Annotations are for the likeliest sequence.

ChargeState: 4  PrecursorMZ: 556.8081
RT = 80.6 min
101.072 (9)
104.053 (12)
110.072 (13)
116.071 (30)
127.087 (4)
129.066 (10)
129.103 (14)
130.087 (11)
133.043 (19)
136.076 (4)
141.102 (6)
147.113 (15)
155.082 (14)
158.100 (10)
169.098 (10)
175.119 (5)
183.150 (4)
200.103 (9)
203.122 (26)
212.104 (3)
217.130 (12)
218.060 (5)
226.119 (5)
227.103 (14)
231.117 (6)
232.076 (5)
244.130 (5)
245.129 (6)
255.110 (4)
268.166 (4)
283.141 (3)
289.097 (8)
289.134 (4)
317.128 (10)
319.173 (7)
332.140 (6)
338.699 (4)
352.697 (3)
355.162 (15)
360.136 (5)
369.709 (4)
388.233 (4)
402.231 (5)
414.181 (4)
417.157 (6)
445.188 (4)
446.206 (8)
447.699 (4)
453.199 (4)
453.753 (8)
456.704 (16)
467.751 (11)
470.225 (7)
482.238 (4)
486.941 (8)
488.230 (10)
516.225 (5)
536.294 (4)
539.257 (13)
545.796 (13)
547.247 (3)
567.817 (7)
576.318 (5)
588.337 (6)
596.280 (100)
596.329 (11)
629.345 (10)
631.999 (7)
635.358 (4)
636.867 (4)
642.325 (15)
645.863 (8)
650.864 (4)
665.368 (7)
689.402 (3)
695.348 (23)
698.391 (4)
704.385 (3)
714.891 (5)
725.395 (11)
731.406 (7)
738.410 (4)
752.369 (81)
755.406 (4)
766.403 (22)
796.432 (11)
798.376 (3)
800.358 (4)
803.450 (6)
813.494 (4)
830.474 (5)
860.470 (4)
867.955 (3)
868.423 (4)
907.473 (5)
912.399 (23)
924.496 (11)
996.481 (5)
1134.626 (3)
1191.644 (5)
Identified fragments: 147.113: y1+ +K, 588.337: y5+, 725.395: y6+ +H, 796.432: y7+ +A, 924.496: y8+ +Q, 1134.626: y10+ +PI, 567.817: y10++, 1191.644: y11+ +G, 596.329: y11++, 645.863: y12++ +V, 486.941: y14+++ +PA, 665.368: y18+++, 698.391: y19+++ +V, 231.117: b2+ +MV, 629.345: b5+ +ELR, 766.403: b6+ +H, 467.751: b8++ +PA, 545.796: b10++ +VG, 650.864: b12++ +PI, 714.891: b13++ +Q, 631.999: b17+++, 129.103: y1-H2O+, 130.087: y1-NH3+, 203.122: a2+, 738.410: a6+, 268.166: int. PAV, 536.294: int. ELRH, 101.072: imm. Q, 104.053: imm. M, 110.072: imm. H
Peptide call: MVELRHPAVGPIQAHQEALK
Confidence in the match: 99%
Alternative assignments: none in contention
PTMs: none
Elemental formula: C98H162N30O27S
Calculated monoisotopic mass: 2223.1946 Da
Backbone bonds with an ion: 13 of 19
Observed mass: 2223.203 Da
Order taken from the database: E3-R5, P7-A8, P11-I12, Q16-E17, A18-L19

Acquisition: Sampled organism(s): Homo sapiens. Recorded for this sample: material: stimulated saliva; extract: LysC and trypsin digest; method: nano-LC C18 reversed phase, Q Exactive HF, top12 DDA HCD. Protease: trypsin. Tandem mass spectra were obtained by HCD.